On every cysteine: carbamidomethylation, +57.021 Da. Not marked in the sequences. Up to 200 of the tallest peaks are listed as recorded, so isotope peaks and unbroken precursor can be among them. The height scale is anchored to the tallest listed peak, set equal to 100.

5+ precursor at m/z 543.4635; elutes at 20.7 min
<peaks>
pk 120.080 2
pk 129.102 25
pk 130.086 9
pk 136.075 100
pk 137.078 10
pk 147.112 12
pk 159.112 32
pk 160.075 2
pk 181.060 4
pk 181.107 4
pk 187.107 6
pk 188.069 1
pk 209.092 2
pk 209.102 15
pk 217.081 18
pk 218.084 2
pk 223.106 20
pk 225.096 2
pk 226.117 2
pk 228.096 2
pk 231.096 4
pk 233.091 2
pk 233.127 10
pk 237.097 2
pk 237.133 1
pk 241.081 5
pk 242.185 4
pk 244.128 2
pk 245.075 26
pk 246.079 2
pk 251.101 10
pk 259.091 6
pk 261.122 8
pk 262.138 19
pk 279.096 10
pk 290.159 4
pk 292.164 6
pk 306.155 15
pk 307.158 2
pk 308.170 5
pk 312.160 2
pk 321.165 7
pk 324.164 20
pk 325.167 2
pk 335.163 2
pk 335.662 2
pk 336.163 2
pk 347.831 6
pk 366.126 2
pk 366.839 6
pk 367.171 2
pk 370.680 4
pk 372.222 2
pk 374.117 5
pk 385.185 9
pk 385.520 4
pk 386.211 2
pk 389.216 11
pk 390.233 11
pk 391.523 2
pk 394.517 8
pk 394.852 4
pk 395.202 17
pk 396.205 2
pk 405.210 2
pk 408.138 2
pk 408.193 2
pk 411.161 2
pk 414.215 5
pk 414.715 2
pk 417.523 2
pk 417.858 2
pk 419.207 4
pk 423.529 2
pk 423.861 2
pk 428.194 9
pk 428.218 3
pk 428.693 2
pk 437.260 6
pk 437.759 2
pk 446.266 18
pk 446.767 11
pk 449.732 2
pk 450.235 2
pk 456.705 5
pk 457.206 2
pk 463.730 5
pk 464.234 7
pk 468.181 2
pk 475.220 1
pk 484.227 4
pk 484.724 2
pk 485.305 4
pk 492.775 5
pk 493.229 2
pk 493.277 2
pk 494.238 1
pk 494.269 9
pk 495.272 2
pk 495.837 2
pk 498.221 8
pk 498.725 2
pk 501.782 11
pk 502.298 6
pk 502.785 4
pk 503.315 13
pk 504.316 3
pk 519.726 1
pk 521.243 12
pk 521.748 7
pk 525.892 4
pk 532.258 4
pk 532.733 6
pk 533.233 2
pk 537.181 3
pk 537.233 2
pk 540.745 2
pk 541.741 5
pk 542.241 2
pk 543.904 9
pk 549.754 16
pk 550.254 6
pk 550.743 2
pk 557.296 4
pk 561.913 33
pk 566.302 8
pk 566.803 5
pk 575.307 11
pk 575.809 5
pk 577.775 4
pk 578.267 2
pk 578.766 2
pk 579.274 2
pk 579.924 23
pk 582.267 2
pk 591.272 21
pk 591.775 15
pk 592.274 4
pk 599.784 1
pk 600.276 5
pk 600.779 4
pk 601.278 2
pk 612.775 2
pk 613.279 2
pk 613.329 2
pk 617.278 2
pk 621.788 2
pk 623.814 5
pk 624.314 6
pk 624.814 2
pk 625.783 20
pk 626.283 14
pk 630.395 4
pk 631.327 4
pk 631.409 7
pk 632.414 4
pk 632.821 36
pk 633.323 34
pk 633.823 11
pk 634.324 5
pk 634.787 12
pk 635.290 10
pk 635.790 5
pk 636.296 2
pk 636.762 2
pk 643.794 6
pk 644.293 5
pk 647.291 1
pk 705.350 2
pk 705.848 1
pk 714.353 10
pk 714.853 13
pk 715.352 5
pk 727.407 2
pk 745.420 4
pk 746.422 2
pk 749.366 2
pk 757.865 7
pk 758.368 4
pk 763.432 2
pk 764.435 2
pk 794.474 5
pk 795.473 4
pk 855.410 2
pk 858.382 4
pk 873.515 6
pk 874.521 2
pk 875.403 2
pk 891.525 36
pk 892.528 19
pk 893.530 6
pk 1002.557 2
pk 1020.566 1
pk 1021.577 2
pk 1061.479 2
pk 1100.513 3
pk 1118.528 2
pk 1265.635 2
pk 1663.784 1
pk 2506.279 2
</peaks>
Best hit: SVHAVHSHADGTSYDEEPYKIKDK (0.99)
Molecular formula: C118H177N33O41; Error: +1.2 ppm; Matched intensity: 75%; Backbone bonds with an ion: 21 of 23; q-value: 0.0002; Source protein: Dolichyl-diphosphooligosaccharide--protein glycosyltransferase subunit WBP1 (WBP1, P33767); Neutral mass: 2712.281 Da
Matched peaks: 129.102 (y1-H2O), 130.086 (y1-NH3), 136.075 (immonium Y), 137.078 (immonium Y 13C), 147.112 (y1), 159.112 (a2), 181.107 (int HA-CO), 187.107 (b2), 209.102 (int HA), 217.081 (int DE-CO), 218.084 (int DE-CO 13C), 223.106 (int SY-CO), 225.096 (int HS), 231.096 (int EE-CO), 233.091 (int SY-H2O), 233.127 (int PY-CO), 237.133 (int VH), 241.081 (int EE-H2O), 242.185 (int KI), 244.128 (y2-H2O), 245.075 (int DE), 246.079 (int DE 13C), 251.101 (int SY), 259.091 (int EE), 261.122 (int PY), 262.138 (y2), 279.096 (int YD), 292.164 (int YK), 306.155 (b3-H2O), 307.158 (b3-H2O 13C), 308.170 (int VHA), 324.164 (b3), 325.167 (b3 13C), 347.831 (b10+++), 366.126 (int SYD), 366.839 (b11+++), 367.171 (b11+++ 13C), 372.222 (y3-H2O), 374.117 (int DEE), 389.216 (int PYK), 390.233 (y3), 395.202 (b4), 396.205 (b4 13C), 408.138 (int YDE), 411.161 (int SHAD), 419.207 (b8-H2O++), 437.260 (y7-H2O++), 437.759 (y7-H2O++ 13C), 446.266 (y7++), 446.767 (y7++ 13C), 463.730 (b9++), 485.305 (y4-H2O), 494.269 (b5), 495.272 (b5 13C), 501.782 (y8-H2O++), 502.298 (int PYKI), 503.315 (y4), 504.316 (y4 13C), 521.243 (b10++), 521.748 (b10++ 13C), 537.181 (int YDEE), 540.745 (b11-H2O++), 549.754 (b11++), 550.254 (b11++ 13C), 566.302 (y9-H2O++), 566.803 (y9-H2O++ 13C), 575.307 (y9++), 575.809 (y9++ 13C), 591.272 (b12-H2O++), 591.775 (b12-H2O++ 13C), 592.274 (b12-H2O++ 13C2), 600.276 (b12++), 600.779 (b12++ 13C), 601.278 (b12++ 13C2), 623.814 (y10-H2O++), 624.314 (y10-NH3++), 624.814 (y10-NH3++ 13C), 630.395 (int PYKIK), 631.327 (b6), 631.409 (y5), 632.414 (y5 13C), 632.821 (y10++), 633.323 (y10++ 13C), 633.823 (y10++ 13C2), 634.324 (y10++ 13C3), 634.787 (b13-H2O++), 635.290 (b13-H2O++ 13C), 635.790 (b13-H2O++ 13C2), 636.296 (b13-H2O++ 13C3), 643.794 (b13++), 644.293 (b13++ 13C), 705.350 (y11-H2O++), 705.848 (y11-H2O++ 13C), 714.353 (y11++), 714.853 (y11++ 13C), 715.352 (y11++ 13C2), 745.420 (int PYKIKD), 746.422 (int PYKIKD 13C), 757.865 (y12++), 758.368 (y12++ 13C), 794.474 (y6), 795.473 (y6 13C), 855.410 (b8), 873.515 (y7-H2O), 874.521 (y7-H2O 13C), 891.525 (y7), 892.528 (y7 13C), 893.530 (y7 13C2), 1002.557 (y8-H2O), 1020.566 (y8), 1021.577 (y8 13C)

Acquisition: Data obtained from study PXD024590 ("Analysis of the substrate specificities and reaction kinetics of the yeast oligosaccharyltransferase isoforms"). organism=Saccharomyces cerevisiae. The sample: strain: BY4742 derivative; material: purified oligosaccharyltransferase complex; genotype: OST3 complex only (ost6 deletion, OST3 overexpression, OST4-1D4 tag); extract: tryptic peptides, EndoH deglycosylated. Proteins were cut into peptides with trypsin. Peptides were fragmented with HCD and the spectra were recorded on Q Exactive.